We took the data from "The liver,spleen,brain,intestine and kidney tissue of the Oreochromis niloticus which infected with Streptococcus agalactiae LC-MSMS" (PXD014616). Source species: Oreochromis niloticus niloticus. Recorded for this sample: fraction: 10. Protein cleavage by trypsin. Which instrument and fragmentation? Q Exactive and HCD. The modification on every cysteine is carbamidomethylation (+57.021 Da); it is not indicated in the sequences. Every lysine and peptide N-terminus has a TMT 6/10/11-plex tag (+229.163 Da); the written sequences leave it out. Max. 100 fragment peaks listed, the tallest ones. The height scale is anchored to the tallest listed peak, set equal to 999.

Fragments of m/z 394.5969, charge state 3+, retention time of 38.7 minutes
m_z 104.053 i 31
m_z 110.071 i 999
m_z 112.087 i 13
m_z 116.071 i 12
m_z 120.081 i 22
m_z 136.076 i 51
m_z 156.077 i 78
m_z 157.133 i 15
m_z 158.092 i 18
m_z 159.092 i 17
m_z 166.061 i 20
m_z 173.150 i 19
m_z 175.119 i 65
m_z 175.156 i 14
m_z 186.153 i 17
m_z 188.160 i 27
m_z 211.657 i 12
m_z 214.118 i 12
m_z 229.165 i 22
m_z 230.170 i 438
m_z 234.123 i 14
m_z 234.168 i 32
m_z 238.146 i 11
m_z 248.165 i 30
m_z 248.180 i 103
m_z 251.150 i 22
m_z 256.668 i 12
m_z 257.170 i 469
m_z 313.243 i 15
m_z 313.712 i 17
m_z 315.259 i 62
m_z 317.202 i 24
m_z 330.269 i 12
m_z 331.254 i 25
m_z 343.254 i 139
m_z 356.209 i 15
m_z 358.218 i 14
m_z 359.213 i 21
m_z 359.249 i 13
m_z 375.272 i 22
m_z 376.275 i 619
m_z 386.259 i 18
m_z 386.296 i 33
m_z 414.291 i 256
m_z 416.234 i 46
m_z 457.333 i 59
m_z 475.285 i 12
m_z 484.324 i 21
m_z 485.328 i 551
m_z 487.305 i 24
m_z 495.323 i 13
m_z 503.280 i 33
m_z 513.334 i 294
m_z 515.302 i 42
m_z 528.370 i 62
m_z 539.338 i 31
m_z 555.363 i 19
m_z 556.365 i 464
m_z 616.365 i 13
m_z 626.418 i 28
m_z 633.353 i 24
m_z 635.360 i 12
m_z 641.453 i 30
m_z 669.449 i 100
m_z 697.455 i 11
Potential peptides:
* LAAALHK: 0.99
Intensity explained: 81%; Protein match: Uncharacterized protein (LOC100708478, A0A669C855); Taxon: Oreochromis niloticus; Stretches of unproven order: none
Labelled peaks:
y1 +K 376.275
y2 +H 513.334
y2++ 257.170
y3 +L 626.418
y3++ 313.712
y4 +A 697.455
b1 +L 343.254
b2 +A 414.291
b3 +A 485.328
b4 +A 556.365
b5 +L 669.449
y1-NH3 359.249
y2-H2O 495.323
a1 315.259
a2 386.296
a3 457.333
a4 528.370
a5 641.453
internal AAA 214.118
internal LH 251.150
H immonium 110.071
tag ion 230.170